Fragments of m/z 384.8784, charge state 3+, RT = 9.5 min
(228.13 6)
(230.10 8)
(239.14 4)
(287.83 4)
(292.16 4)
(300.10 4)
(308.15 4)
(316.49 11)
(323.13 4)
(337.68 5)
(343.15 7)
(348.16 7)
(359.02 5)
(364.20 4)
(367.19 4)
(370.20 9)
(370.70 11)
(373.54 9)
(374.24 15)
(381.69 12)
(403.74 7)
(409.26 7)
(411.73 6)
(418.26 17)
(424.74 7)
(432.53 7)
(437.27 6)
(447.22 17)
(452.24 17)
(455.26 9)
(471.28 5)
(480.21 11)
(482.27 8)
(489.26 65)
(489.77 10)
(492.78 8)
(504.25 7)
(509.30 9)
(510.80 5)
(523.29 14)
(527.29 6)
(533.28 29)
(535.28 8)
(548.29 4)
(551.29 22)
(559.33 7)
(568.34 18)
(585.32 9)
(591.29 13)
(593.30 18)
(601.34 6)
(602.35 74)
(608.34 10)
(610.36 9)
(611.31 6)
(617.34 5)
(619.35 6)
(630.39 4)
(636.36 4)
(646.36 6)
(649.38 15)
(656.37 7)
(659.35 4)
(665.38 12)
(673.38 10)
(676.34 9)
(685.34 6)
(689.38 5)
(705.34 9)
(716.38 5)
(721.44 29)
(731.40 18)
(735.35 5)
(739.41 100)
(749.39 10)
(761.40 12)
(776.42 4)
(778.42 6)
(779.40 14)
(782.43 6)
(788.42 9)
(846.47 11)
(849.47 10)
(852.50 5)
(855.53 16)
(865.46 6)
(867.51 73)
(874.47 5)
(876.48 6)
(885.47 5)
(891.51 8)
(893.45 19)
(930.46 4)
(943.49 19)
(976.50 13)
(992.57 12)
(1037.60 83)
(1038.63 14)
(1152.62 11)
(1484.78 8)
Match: DGLKHLDNLK - almost certain, 99%
Formula: C50H85N15O16; Explained intensity: 46%; Cleavages seen: 7 of 9; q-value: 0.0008; Neutral mass: 1151.613 Da; Peptide ends: one end was not made by the enzyme; Order not shown by the fragments: G2-L3, L9-K10
Peak assignments:
y6^2	370.20
y3	374.24
b7-17^2	381.69
b8^2	447.22
internal HLDN	480.21
y4	489.26
y9-17^2	510.80
b5-18	533.28
b5	551.29
y5-17	585.32
y5	602.35
b6-18	646.36
y6	739.41
b7-18	761.40
b7	779.40
y7	867.51
b8	893.45
y9	1037.60

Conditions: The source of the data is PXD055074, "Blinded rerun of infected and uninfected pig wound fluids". The sample originates from Sus scrofa domesticus. Conditions of this sample: material: wound fluid from dressing; time: 24 hours post infection (day 1); extract: endogenous peptides (30 kDa filtrate). Digestion: trypsin. The data come from timsTOF HT.